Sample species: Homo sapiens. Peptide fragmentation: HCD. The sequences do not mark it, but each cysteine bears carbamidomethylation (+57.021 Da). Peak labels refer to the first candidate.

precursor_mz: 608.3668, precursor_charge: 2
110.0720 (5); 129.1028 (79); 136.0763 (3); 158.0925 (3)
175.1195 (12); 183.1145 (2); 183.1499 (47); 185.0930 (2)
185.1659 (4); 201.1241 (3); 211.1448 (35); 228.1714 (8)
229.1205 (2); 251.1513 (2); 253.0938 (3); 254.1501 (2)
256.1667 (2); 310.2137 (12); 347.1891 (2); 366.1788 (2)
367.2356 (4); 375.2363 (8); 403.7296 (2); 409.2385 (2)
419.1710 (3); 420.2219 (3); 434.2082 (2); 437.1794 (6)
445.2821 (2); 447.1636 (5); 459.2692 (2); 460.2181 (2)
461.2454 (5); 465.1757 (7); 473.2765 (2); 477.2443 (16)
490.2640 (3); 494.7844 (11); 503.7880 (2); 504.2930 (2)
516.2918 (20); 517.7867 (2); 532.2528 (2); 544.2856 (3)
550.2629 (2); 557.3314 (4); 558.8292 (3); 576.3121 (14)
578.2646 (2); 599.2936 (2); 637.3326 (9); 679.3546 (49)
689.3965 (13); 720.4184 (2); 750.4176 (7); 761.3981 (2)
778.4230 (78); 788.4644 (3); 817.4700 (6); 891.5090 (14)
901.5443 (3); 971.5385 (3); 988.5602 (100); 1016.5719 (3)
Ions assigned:
  136.08 imm Y
  158.09 y1-NH3
  175.12 y1
  211.14 b2-NH3
  228.17 b2
  310.21 int PIV
  434.21 int VYGN
  459.27 y4
  473.28 int PIVY
  494.78 y9^2
  516.29 y5
  558.83 y10^2
  679.35 y6
  761.40 y7-NH3
  778.42 y7
  891.51 y8
  971.54 y9-NH3
  988.56 y9
Candidate peptides:
1. VKPIVYGNVAR | 99%
PTMs: none
Precursor mass error: +4.5 ppm
Bonds covered: 8 of 10
From protein: YEATS domain-containing protein 4 (YEATS4, O95619)
Protein positions: 22-32
Organism: Homo sapiens
Observed mass: 1214.719 Da